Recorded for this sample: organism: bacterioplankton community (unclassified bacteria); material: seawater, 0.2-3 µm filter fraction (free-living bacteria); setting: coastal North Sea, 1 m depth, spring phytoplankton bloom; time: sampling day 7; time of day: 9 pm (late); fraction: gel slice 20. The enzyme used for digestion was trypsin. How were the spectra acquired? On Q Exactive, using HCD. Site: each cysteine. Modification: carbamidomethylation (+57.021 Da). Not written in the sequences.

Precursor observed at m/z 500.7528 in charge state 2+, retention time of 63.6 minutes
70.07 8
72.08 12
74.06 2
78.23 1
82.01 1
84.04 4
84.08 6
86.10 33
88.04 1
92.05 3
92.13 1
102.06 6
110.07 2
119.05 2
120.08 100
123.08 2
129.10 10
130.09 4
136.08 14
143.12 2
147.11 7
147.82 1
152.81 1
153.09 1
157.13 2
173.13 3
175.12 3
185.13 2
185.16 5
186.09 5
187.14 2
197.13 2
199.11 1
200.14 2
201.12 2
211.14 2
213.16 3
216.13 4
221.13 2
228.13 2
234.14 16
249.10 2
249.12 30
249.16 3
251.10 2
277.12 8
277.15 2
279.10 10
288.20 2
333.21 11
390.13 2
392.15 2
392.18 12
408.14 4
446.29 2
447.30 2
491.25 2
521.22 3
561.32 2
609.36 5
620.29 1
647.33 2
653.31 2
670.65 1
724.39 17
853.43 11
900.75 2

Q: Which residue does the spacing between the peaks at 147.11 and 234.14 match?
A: The spacing comes out at 87.03. That corresponds to serine (S), residue mass 87.03.

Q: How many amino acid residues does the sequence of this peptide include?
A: Peptide length = 8 residues.

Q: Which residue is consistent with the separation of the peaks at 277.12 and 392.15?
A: The interval measures 115.03 and matches aspartate (D), residue mass 115.03.

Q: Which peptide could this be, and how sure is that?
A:
1) FEDYLVSK - 99%

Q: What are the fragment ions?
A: y(1)+ 147.11, y(2)+ 234.14, y(3)+ 333.21, y(4)+ 446.29, y(5)+ 609.36, y(6)+ 724.39, y(7)+ 853.43, b(2)+ 277.12, b(3)+ 392.15, y(1)-H2O+ 129.10, y(1)-NH3+ 130.09, y(2)-H2O+ 216.13, a(2)+ 249.12, internal LV-CO 185.16, internal LV 213.16, internal DY-CO 251.10, internal DY 279.10, internal EDY-H2O 390.13, internal EDY 408.14, internal DYLV 491.25, imm. V 72.08, imm. E-H2O 84.04, imm. K-NH3 84.08, imm. L/I 86.10, imm. D 88.04, imm. E 102.06, imm. F 120.08, imm. Y 136.08

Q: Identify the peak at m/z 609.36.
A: That's y(5)+ at m/z 609.36, in other words the last 5 residues (YLVSK), charge 1+.